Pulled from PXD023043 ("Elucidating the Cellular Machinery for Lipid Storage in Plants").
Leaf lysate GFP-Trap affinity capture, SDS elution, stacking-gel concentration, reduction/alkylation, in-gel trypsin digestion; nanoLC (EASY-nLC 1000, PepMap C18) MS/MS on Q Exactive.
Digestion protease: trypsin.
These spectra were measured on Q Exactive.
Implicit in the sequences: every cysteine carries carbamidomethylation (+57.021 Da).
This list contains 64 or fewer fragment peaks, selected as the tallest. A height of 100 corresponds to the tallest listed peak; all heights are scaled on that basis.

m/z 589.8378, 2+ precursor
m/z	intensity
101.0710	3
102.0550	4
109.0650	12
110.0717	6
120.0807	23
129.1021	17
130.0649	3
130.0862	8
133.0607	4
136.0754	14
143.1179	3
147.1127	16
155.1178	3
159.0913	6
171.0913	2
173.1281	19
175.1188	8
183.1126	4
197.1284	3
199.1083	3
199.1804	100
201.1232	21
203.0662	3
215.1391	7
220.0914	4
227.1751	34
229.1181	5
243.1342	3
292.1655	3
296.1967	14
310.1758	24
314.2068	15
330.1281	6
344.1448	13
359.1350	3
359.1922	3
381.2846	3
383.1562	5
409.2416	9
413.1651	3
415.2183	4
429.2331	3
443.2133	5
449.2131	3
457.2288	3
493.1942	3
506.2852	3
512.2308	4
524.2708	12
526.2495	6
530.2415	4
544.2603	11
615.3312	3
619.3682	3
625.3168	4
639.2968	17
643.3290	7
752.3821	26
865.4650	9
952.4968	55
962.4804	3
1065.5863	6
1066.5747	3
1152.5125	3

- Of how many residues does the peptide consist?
  10 amino acid residues.

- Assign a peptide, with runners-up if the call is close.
  LLSLIDDVYK (prob. 0.99)

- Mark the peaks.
  147.1127 is y1 +K, 310.1758 is y2 +Y, 409.2416 is y3 +V, 524.2708 is y4 +D, 639.2968 is y5 +D, 752.3821 is y6 +I, 865.4650 is y7 +L, 952.4968 is y8 +S, 1065.5863 is y9 +L, 227.1751 is b2 +LL, 314.2068 is b3 +S, 129.1021 is y1-H2O, 130.0862 is y1-NH3, 292.1655 is y2-H2O, 296.1967 is b3-H2O, 199.1804 is a2, 173.1281 is internal LS-CO, 183.1126 is internal LS-H2O, 201.1232 is internal LS, 229.1181 is internal ID, 330.1281 is internal DDV, 344.1448 is internal IDD, 429.2331 is internal SLID, 443.2133 is internal IDDV, 457.2288 is internal LIDD, 493.1942 is internal DDVY, 136.0754 is imm Y